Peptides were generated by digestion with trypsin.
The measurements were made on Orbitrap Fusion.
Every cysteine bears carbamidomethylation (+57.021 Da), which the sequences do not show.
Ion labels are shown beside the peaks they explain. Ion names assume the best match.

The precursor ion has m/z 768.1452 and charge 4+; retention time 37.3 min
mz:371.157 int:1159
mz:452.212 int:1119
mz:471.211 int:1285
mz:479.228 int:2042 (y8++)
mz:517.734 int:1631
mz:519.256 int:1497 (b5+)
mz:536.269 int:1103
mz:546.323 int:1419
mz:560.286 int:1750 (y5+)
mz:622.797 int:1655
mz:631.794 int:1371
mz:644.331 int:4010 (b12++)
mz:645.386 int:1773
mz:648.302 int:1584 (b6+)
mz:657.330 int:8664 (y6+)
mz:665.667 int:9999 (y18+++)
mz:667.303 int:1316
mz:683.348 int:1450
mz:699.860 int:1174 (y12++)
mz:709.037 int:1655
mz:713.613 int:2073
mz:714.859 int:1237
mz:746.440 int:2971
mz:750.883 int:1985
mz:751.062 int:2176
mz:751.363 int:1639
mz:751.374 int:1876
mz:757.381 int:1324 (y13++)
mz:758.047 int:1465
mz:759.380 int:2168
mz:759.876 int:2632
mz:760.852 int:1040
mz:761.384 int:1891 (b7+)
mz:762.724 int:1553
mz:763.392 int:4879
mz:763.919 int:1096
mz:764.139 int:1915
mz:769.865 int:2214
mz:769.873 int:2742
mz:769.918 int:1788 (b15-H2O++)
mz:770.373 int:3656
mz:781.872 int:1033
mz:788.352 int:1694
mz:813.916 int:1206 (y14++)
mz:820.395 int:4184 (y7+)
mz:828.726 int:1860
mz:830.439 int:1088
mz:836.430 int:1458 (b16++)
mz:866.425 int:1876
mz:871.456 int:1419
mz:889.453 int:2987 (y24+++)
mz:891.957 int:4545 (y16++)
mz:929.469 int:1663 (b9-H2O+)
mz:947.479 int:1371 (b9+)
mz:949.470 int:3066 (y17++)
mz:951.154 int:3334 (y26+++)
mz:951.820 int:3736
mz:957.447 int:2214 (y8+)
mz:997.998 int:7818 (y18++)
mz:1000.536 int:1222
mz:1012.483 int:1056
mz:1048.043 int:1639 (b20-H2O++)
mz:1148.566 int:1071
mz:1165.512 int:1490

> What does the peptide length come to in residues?
Its length is 28 residues.

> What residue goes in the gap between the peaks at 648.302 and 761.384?
The spacing comes out at 113.082. That corresponds to leucine or isoleucine (L/I), residue mass 113.084.

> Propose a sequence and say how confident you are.
AFGKDEISVKPN(deam)GVLDNLTLHYPNEAAR (99%)

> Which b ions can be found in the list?
b5, b6, b7, b9, b12 and b16.

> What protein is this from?
Multifunctional fusion protein (lpxC, A0A444VYB2, Flavobacterium anhuiense), residues 232 to 259.

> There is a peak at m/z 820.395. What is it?
The ion at m/z 820.395 is y7+, corresponding to the last 7 residues (YPNEAAR), charge 1+.